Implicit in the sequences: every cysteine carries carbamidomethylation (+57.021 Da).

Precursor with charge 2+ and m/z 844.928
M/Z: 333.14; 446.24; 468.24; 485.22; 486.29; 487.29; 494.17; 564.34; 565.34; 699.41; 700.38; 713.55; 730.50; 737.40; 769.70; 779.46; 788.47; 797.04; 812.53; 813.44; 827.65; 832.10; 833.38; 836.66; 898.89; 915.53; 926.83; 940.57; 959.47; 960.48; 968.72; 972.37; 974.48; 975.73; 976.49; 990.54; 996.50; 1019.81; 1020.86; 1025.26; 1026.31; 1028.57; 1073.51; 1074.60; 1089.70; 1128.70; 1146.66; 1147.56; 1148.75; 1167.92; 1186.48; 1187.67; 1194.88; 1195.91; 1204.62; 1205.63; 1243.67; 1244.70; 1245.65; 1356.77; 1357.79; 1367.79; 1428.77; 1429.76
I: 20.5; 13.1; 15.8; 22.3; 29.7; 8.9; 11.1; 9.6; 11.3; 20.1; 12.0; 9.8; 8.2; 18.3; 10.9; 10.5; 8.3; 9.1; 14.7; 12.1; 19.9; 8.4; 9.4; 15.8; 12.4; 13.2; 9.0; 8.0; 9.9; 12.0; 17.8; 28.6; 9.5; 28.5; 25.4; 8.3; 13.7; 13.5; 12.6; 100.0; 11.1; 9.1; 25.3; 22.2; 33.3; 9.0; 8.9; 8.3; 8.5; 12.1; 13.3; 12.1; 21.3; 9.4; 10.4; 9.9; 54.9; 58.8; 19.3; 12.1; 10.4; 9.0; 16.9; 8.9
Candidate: NM[Oxidation]AIGLNFIDVYFR
Chance of being right: 99%
Alternative assignments: none in contention
Matched intensity: 30%
Backbone bonds with an ion: 8 of 13
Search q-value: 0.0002
Neutral mass: 1687.841 Da
Stretches of unproven order: N1-A3, G5-L6, D10-V11, F13-R14
Interpreted peaks: 333.14 = b3, 446.24 = b4, 468.24 = y3-NH3, 485.22 = b5-H2O or y3, 486.29 = b5-NH3, 487.29 = b5-NH3 iso1, 699.41 = y5, 700.38 = y5 iso1, 730.50 = b7, 812.53 = y6, 959.47 = y7, 990.54 = b9, 1073.51 = y8, 1204.62 = b11, 1205.63 = b11 iso1, 1243.67 = y10, 1356.77 = y11, 1357.79 = y11 iso1, 1367.79 = b12

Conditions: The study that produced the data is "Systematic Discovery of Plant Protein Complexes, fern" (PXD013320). Source species: Ceratopteris richardii. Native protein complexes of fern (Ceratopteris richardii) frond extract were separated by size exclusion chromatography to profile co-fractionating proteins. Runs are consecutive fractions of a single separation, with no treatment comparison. Digestion of the proteins employed trypsin. Tandem mass spectra were obtained on Orbitrap Fusion. Fragments were measured at unit resolution, so match them within 0.5 m/z.